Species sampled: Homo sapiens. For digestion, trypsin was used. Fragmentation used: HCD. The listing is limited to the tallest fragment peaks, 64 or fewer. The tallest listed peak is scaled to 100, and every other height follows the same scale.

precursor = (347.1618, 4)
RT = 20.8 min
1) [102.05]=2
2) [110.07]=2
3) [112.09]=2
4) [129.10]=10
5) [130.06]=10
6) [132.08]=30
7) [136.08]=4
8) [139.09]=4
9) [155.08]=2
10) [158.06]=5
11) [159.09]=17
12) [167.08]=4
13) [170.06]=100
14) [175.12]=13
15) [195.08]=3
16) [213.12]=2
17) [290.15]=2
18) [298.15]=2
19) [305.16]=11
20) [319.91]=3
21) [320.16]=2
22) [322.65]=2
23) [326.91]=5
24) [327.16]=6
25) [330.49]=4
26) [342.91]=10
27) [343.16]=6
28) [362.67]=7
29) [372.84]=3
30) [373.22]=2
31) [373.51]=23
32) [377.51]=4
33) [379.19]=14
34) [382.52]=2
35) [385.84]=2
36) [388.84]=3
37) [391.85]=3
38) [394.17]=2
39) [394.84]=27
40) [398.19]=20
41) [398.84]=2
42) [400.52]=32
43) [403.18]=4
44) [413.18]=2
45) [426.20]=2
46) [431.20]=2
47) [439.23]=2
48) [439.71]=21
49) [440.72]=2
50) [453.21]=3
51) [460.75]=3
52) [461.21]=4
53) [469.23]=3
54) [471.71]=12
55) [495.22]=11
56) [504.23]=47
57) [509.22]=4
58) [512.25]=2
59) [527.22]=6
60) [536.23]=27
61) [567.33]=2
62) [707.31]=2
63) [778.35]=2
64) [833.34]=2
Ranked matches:
- WKEM[Oxidation]ADRYDR: 0.99
Modified residues: oxidation on M4
Theoretical neutral mass: 1384.6194 Da
Error: -0.9 ppm
Species: Homo sapiens
Measured neutral mass: 1384.618 Da
Assignments:
175.12,y1
290.15,y2
453.21,y3
305.16,y4^2
362.67,y5^2
398.19,y6^2
471.71,y7^2
536.23,y8^2
400.52,y9^3
707.31,y5-NH3
778.35,y6-NH3
439.71,y7-CH4SO^2
504.23,y8-CH4SO^2
527.22,y8-H2O^2
298.15,b2-NH3
342.91,precursor-NH3^4
102.05,E immonium
112.09,R-NH3 immonium
136.08,Y immonium
159.09,W immonium
343.16,precursor-NH3^4+i